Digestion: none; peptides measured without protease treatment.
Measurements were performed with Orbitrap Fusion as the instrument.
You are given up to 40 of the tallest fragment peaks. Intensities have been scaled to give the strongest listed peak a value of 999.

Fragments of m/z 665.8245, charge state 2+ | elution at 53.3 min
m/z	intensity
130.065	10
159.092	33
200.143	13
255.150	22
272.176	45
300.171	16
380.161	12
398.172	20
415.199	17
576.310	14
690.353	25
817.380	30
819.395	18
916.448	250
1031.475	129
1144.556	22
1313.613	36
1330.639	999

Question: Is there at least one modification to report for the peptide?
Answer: No, none to report.

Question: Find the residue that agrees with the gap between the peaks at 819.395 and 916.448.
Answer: Taking the difference yields 97.053, in agreement with proline (P), residue mass 97.053.

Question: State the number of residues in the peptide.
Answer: The peptide has 11 residues.

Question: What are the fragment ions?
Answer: 1330.639: precursor; 916.448: y8; 1031.475: y9; 272.176: a2; 159.092: Imm-W; 690.353: y6; 1144.556: y10; 819.395: y7; 415.199: b3; 300.171: b2; 576.310: y5

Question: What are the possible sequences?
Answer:
#1 WLDPENSTNRV	99%

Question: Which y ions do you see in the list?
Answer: y5, y6, y7, y8, y9 and y10.